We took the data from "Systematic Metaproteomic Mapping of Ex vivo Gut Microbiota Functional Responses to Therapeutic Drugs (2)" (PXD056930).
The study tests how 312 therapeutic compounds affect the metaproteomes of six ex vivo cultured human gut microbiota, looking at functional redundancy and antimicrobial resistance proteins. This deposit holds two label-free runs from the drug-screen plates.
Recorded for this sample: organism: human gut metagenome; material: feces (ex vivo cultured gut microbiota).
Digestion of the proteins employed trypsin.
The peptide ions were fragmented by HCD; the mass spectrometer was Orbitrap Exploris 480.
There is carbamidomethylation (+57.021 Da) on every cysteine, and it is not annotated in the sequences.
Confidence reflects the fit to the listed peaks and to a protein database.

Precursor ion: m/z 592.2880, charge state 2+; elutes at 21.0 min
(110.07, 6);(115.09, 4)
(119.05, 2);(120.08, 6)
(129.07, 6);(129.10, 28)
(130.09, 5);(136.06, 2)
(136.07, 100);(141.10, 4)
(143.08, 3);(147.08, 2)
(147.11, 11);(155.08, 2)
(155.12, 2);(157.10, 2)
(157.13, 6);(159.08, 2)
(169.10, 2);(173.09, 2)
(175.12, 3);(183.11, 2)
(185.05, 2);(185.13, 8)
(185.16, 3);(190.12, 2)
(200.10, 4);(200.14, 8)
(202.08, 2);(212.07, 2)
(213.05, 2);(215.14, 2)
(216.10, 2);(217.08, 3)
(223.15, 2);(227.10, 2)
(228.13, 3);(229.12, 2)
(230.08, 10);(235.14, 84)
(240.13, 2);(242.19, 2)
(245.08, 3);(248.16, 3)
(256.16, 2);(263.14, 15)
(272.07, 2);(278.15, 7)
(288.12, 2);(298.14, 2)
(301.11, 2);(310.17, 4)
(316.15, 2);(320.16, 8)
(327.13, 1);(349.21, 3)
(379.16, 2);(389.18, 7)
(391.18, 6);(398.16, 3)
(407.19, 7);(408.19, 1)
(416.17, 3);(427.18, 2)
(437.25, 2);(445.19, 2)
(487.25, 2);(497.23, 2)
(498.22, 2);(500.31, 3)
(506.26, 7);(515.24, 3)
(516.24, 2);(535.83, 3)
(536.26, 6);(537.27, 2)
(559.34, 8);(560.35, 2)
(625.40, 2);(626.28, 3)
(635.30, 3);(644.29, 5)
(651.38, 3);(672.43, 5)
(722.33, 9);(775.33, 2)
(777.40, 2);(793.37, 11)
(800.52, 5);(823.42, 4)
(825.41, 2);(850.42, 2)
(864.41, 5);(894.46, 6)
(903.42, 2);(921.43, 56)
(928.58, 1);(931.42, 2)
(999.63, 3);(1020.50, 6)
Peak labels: 147.11 -> y1 +K | 278.15 -> y2 +M | 407.19 -> y3 +E | 506.26 -> y4 +V | 635.30 -> y5 +E | 722.33 -> y6 +S | 793.37 -> y7 +A | 864.41 -> y8 +A | 921.43 -> y9 +G | 1020.50 -> y10 +V | 263.14 -> b2 +YV | 320.16 -> b3 +G | 129.10 -> y1-H2O | 130.09 -> y1-NH3 | 389.18 -> y3-H2O | 903.42 -> y9-H2O | 235.14 -> a2 | 115.09 -> internal-AA-CO | 129.07 -> internal-GA | 143.08 -> internal-AA | 157.10 -> internal-VG | 159.08 -> internal-AS | 200.10 -> internal-GAA | 217.08 -> internal-SE | 228.13 -> internal-VGA | 229.12 -> internal-EV | 288.12 -> internal-ASE | 298.14 -> internal-SEV-H2O | 316.15 -> internal-SEV | 445.19 -> internal-SEVE | 136.07 -> Imm-Y
Call: YVGAASEVEMK
Certainty: secure
Matched intensity: 66%
Bonds covered: 10 of 10
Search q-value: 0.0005
Precursor neutral mass: 1182.561 Da
Peptide ends: one end was not made by the enzyme
Residues whose order the peaks leave open: none